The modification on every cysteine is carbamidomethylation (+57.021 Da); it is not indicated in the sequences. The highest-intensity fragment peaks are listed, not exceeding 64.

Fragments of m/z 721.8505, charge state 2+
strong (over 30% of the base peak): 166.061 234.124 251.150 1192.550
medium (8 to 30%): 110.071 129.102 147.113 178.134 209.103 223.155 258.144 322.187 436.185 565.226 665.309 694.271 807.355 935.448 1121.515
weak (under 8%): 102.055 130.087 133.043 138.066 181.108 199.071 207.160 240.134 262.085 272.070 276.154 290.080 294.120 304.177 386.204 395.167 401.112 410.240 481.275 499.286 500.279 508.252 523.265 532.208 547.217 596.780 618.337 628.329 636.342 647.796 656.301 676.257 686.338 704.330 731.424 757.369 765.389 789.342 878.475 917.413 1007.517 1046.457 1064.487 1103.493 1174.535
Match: LHAGEKLEECEK, 0.99
Modifications: only the fixed ones
Formula: C60H99N17O22S
Bonds covered: 11 of 11
Fragment assignments: 147.113 (y1); 276.154 (y2); 436.185 (y3); 565.226 (y4); 694.271 (y5); 807.355 (y6); 935.448 (y7); 1064.487 (y8); 1121.515 (y9); 1192.550 (y10); 596.780 (y10²⁺); 665.309 (y11²⁺); 251.150 (b2); 322.187 (b3); 508.252 (b5); 636.342 (b6); 878.475 (b8); 1007.517 (b9); 129.102 (y1-H2O); 130.087 (y1-NH3); 258.144 (y2-H2O); 547.217 (y4-H2O); 676.257 (y5-H2O); 789.342 (y6-H2O); 1174.535 (y10-H2O); 656.301 (y11-H2O²⁺); 304.177 (b3-H2O); 618.337 (b6-H2O); 731.424 (b7-H2O); 223.155 (a2); 181.108 (internal-HA-CO); 209.103 (internal-HA); 262.085 (internal-EC-CO); 272.070 (internal-EC-H2O); 290.080 (internal-EC); 386.204 (internal-AGEK); 395.167 (internal-HAGE); 532.208 (internal-LEEC); 102.055 (imm(E)); 110.071 (imm(H)); 133.043 (imm(C(cam)))

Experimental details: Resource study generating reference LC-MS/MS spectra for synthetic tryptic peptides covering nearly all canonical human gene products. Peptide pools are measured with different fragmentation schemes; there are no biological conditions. Fragmentation was carried out by HCD. No biological sample was used; the peptides were synthesised.